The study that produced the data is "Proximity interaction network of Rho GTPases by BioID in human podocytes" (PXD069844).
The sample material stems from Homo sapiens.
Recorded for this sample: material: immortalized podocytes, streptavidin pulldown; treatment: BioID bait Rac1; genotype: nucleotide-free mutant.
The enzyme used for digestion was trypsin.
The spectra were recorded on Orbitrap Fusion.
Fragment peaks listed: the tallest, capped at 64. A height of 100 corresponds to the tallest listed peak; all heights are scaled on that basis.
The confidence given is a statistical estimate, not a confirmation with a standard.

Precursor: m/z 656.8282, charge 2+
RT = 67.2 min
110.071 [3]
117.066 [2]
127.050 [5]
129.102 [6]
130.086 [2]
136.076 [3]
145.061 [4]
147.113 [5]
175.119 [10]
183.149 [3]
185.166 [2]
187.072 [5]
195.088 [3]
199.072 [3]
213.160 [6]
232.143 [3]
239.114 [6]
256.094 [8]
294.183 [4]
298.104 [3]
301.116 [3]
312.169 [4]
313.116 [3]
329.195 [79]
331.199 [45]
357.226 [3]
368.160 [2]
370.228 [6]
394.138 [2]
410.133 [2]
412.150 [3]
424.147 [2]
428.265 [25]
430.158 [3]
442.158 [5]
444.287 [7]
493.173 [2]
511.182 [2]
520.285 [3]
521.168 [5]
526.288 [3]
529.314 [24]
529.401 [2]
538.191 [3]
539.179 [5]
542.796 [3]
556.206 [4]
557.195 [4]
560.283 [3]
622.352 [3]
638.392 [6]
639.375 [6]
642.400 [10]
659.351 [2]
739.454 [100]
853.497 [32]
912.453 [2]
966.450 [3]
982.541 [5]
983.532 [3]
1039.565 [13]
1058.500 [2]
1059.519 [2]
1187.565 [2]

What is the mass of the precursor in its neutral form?
Evaluating 2 × (m/z − 1.00728) gives 1311.642 Da.

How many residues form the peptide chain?
A total of 13 residues.

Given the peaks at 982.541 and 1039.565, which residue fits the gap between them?
Peak-to-peak difference 57.024; matches glycine (G), residue mass 57.021.

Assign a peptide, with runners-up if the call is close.
GSEGENPLTVPGR
P(correct): 0.99

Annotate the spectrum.
739.454 is y7, 329.195 is y3, 853.497 is y8, 428.265 is y4, 529.314 is y5, 1039.565 is y10, 642.400 is y6, 175.119 is y1, 256.094 is b3-H2O, 370.228 is y7^2, 982.541 is y9, 187.072 is internal-EG, 442.158 is b5-H2O, 127.050 is b2-H2O, 145.061 is b2, 312.169 is y3-NH3, 556.206 is b6-H2O, 301.116 is internal-GEN, 430.158 is internal-EGEN, 232.143 is y2, 520.285 is y10^2, 313.116 is b4-H2O, 117.066 is a2

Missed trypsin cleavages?
No, none.

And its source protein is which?
Rab11 family-interacting protein 1 (RAB11FIP1, Q6WKZ4), residues 449 to 461.

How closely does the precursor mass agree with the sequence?
The mass error is 0.0 ppm, as the calculated m/z is 656.8282.